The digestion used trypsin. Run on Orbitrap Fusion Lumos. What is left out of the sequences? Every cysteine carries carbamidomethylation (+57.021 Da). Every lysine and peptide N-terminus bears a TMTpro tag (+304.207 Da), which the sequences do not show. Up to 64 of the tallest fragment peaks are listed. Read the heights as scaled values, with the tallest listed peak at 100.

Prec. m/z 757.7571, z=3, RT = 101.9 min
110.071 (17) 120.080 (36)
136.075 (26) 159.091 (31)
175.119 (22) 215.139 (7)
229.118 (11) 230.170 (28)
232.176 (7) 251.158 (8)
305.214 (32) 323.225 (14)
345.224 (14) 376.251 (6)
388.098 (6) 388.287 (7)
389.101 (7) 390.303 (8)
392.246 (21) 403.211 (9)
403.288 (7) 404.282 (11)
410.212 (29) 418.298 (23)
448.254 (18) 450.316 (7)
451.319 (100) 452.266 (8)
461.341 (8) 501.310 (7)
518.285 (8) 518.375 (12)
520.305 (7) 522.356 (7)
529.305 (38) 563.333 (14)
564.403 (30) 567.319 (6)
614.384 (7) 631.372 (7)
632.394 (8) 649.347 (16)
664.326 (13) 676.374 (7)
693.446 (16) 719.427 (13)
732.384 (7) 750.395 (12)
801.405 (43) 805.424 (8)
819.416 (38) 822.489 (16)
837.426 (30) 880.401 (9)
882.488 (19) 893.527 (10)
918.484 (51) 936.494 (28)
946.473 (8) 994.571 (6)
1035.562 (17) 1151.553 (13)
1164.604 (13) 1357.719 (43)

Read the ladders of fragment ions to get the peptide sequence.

At charge 3+, a precursor m/z of 757.7571 gives a neutral mass of 2270.249 Da.

y ions, from the C-terminus, starting at water plus a proton (19.018):
y1 451.319: +432.301 = K(+304.21)
y2 564.403: +113.084 = L/I
y3 693.446: +129.043 = E
y4 822.489: +129.043 = E
y5 893.527: +71.038 = A
y6 994.571: +101.044 = T
The whole peptide (MH+) lies 1276.69 above the last y ion, matching a gap (residues unknown)

Take a proton (1.007) as the start and read the b series from the N-terminus:
b1 392.246: +391.239 = S with the terminal +304.21
b 520.305: +128.059 = a gap that may be Q, or A + G (this step gives no order)
b 649.347: +129.042 = E
b 750.395: +101.048 = T
b 837.426: +87.031 = S
b 936.494: +99.068 = V
b 1035.562: +99.068 = V
b 1164.604: +129.042 = E

From b 1164.604, y 994.571 and the neutral mass: 113.09 = L/I

The steps fix S[128.059]ETSVVELTAEELK, where a mass stands for residues that they leave open. Any L could be I.

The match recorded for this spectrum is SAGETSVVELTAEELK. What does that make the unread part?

128.059: AG, 128.059 by calculation
Calculated mass 2270.250 Da; observed 2270.249 Da.

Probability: 99%
Interpreted peaks: 451.32 is y1 | 564.40 is y2 | 693.45 is y3 | 822.49 is y4 | 893.53 is y5 | 994.57 is y6 | 392.25 is b1 | 520.31 is b3 | 649.35 is b4 | 750.40 is b5 | 837.43 is b6 | 936.49 is b7 | 1035.56 is b8 | 1164.60 is b9 | 732.38 is b5-H2O | 819.42 is b6-H2O | 918.48 is b7-H2O | 305.21 is tag ion